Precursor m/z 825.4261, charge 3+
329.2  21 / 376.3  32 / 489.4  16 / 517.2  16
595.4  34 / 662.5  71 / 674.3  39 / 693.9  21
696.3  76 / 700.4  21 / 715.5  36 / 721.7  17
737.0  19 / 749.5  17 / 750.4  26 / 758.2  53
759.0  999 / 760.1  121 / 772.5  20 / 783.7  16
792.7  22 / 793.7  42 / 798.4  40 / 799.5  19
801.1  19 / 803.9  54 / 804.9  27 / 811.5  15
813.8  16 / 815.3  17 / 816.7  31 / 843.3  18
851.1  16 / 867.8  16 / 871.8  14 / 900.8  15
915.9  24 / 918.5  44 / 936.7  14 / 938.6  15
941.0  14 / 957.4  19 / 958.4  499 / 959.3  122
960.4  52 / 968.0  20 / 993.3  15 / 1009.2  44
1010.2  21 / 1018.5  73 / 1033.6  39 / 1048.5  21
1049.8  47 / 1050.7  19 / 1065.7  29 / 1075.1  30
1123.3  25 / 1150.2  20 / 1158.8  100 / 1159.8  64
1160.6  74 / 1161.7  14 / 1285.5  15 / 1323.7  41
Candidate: [TMT6plex]-C[Nethylmaleimide]WAQDPTERPDFGQIK[TMT6plex]
Probability correct: 99%
Molecular formula: C105[13C]8H170N26[15N]2O32S
Theoretical neutral mass: 2473.2466 Da
Precursor mass error: +4.0 ppm
Share of listed intensity explained: 54%
Backbone bonds with an ion: 8 of 15
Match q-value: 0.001
Measured neutral mass: 2473.256 Da
Stretches of unproven order: A3-Q4, P6-E8, P10-F12, G13-I15
Peak annotations:
ion	m/z
y1	376.3
y4	674.3
y7	1033.6
y8^2	595.4
y11^2	759.0
y12^2	816.7
y14^2	915.9
y15^2	1009.2
b5	958.4
b8	1285.5
y6-H2O	918.5
b5 iso1	959.3

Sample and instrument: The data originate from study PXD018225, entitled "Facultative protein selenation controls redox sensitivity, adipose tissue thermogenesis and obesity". The sample material stems from Mus musculus. The sample was digested using trypsin. MS/MS on LTQ Orbitrap Velos, fragmentation by CID. Fragment tolerance: 0.5 m/z.